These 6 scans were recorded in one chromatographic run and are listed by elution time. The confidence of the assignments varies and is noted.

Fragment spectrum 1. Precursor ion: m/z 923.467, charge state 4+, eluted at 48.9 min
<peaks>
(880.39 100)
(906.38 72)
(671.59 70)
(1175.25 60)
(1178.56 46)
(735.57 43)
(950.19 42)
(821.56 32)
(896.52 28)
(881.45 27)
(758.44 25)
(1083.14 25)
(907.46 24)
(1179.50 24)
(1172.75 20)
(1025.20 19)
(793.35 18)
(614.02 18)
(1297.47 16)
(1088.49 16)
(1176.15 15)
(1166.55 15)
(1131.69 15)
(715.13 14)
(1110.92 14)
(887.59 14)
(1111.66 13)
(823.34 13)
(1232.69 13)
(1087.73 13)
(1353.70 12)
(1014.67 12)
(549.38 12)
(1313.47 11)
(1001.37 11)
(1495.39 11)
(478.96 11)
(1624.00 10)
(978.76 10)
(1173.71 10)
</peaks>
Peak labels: 549.38 = b6 2+; 614.02 = b7 2+; 671.59 = b8 2+ or y6; 715.13 = b9 2+; 735.57 = y13 2+; 758.44 = y7; 793.35 = b18 3+ or y14 2+; 821.56 = y15 2+; 887.59 = y8; 896.52 = b12 2+; 950.19 = y18 2+; 1014.67 = y19 2+; 1025.20 = b15 2+; 1083.14 = b26 3+; 1087.73 = y10; 1088.49 = y20 2+; 1131.69 = y21 2+; 1172.75 = b29 3+; 1175.25 = y22 2+; 1232.69 = y23 2+; 1297.47 = y24 2+; 1313.47 = y12; 1353.70 = y25 2+; 1495.39 = y28 2+; 1624.00 = b26 2+
Peptide: (tmt)-NK(tmt)PSVLEDSSFEGAEGDRPEVTESINPGDR selected as M+1 0.99
Elemental formula: C150[13C]8H251N41[15N]2O58
Bond coverage: 17 of 29
Residues the ladder does not order: N1-K2, P3-V5, G13-E15, G16-D17, P19-E20, V21-T22, S24-N26, P27-D29

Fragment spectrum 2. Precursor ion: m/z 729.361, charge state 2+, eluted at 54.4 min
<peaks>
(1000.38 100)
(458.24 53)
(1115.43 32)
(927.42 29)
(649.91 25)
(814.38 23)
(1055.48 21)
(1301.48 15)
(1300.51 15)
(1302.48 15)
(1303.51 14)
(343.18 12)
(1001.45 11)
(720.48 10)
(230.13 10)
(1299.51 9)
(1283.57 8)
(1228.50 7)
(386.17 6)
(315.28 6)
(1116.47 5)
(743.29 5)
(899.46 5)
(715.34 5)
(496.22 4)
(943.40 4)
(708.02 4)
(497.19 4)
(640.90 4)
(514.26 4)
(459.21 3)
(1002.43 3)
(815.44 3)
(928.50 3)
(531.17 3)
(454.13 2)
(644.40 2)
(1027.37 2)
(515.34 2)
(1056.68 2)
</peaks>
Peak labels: 315.28 = a1; 343.18 = b1; 386.17 = y2-NH3; 458.24 = b2; 459.21 = b2 13C; 514.26 = y3-NH3; 531.17 = y3; 644.40 = y4; 720.48 = parent-H2O 2+; 743.29 = b4; 814.38 = b5; 815.44 = b5 13C; 899.46 = a6; 927.42 = b6; 928.50 = b6 13C; 943.40 = y6; 1000.38 = y7; 1001.45 = y7 13C; 1055.48 = b7; 1056.68 = b7 13C; 1115.43 = y8; 1116.47 = y8 13C; 1283.57 = b8
Peptide: (tmt)-IN(deam)GC(nem)AIQC(nem)R 0.99
Elemental formula: C58[13C]4H101N16[15N]O19S2
Bond coverage: 8 of 8
Residues the ladder does not order: none

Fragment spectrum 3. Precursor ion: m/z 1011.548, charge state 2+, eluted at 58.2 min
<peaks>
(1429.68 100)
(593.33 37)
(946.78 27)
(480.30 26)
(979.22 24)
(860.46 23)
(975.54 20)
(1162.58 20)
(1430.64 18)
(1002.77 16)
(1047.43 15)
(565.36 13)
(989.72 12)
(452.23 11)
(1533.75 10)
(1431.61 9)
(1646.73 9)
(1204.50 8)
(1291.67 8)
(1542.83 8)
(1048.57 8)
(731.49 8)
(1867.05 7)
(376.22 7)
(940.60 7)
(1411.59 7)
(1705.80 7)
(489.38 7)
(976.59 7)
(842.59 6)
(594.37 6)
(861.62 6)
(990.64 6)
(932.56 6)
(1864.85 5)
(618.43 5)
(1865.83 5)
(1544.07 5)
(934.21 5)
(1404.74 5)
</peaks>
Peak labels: 376.22 = y1; 452.23 = a2; 480.30 = b2; 489.38 = y2; 565.36 = a3; 593.33 = b3; 594.37 = b3 13C; 618.43 = y3; 731.49 = y4; 842.59 = y5-H2O; 860.46 = y5; 861.62 = y5 13C; 932.56 = b6; 975.54 = y6; 976.59 = y6 13C; 1002.77 = parent-H2O 2+; 1047.43 = b7; 1048.57 = b7 13C; 1162.58 = b8; 1204.50 = y8; 1291.67 = b9; 1404.74 = b10; 1411.59 = y10-H2O; 1429.68 = y10; 1430.64 = y10 13C; 1533.75 = b11; 1542.83 = y11; 1646.73 = b12; 1705.80 = y12
Peptide: (tmt)-SYLPQNDDELELK(tmt) 0.99
Elemental formula: C84[13C]8H146N18[15N]2O30
Bond coverage: 11 of 12
Termini: one end was not made by the enzyme
Residues the ladder does not order: P4-Q5

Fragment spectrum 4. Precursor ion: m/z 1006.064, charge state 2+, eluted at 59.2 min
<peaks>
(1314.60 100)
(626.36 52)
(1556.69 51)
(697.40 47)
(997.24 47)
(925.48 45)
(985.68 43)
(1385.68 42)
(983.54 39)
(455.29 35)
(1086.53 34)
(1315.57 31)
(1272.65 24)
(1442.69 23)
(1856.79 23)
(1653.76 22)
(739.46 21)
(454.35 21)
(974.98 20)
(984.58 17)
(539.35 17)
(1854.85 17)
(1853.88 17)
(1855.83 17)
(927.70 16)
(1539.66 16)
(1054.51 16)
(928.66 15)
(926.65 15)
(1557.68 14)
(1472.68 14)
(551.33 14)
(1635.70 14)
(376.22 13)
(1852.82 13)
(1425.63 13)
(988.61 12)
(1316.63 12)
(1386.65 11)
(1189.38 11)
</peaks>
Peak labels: 376.22 = y1; 455.29 = b2; 539.35 = y2; 551.33 = b3-H2O; 626.36 = y3; 697.40 = b4; 739.46 = y4; 925.48 = y5; 926.65 = y5 13C; 997.24 = parent-H2O 2+; 1054.51 = y6; 1086.53 = b7; 1272.65 = b8; 1314.60 = y8; 1315.57 = y8 13C; 1385.68 = b9; 1386.65 = b9 13C; 1425.63 = y9-NH3; 1442.69 = y9; 1472.68 = b10; 1539.66 = y10-NH3; 1556.69 = y10; 1557.68 = y10 13C; 1635.70 = b11; 1653.76 = y11
Peptide: K(tmt)PNQPYEWISYK(tmt) 0.98
Elemental formula: C90[13C]8H145N19[15N]2O24
Bond coverage: 10 of 11
Residues the ladder does not order: P5-Y6

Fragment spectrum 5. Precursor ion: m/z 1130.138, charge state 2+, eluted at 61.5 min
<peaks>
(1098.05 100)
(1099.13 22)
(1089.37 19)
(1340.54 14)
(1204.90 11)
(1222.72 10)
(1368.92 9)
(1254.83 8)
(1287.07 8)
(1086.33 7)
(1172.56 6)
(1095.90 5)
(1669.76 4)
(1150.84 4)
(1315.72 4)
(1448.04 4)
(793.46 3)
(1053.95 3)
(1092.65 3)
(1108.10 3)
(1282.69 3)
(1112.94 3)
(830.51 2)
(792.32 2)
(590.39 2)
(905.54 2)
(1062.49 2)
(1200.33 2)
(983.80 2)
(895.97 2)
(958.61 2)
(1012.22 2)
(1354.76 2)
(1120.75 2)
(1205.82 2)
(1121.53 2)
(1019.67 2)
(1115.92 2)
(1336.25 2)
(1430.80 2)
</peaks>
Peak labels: 590.39 = y3; 792.32 = y5; 905.54 = y6; 1120.75 = parent-H2O 2+; 1222.72 = b10-H2O
Peptide: (tmt)-NGGLGHM(ox)NITLLSDITK(tmt) selected as M+1 0.55

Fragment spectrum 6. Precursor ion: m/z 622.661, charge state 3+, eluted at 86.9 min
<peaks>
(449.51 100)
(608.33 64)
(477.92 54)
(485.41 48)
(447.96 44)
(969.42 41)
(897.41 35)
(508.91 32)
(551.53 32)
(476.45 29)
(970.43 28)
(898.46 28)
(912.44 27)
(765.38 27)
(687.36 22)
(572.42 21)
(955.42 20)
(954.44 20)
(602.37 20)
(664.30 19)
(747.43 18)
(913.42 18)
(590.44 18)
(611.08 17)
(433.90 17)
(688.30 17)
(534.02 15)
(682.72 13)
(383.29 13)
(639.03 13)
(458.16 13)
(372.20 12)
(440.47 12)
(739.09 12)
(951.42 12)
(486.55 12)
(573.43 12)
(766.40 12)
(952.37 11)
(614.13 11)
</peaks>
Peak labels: 372.20 = y3-H2O; 449.51 = y8 2+; 476.45 = b7-H2O 2+; 477.92 = y9 2+; 485.41 = b7 2+; 534.02 = b8 2+; 551.53 = y10 2+; 590.44 = b9 2+; 639.03 = b10 2+; 664.30 = b4; 687.36 = y6; 739.09 = b12 2+; 747.43 = b5-H2O; 765.38 = b5; 766.40 = b5 13C; 897.41 = y8; 912.44 = b6; 913.42 = b6 13C; 951.42 = b7-H2O; 954.44 = y9; 969.42 = b7; 970.43 = b7 13C
Peptide: (tmt)-DFTATFGPLD(-h2o)SLNTR 0.80; or (tmt)-DFTATFGPLDS(-h2o)LNTR 0.05

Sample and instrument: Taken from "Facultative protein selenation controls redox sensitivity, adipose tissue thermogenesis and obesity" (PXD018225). The sample analysed here came from Mus musculus. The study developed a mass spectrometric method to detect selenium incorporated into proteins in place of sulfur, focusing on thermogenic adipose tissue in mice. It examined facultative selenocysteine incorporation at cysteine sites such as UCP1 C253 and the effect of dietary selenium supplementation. Tissue homogenized with TCEP and iodoacetamide or NEM alkylation, LysC/trypsin digestion, C18 SPE; nanoLC C18 180 min gradient, data-dependent MS/MS on Orbitrap (Fusion/Velos), some experiments with TMT SPS-MS3 quantitation. The peptides result from digestion with trypsin. The fragmentation method was CID, and the measurements were made on LTQ Orbitrap Velos. Fragment tolerance: 0.5 m/z.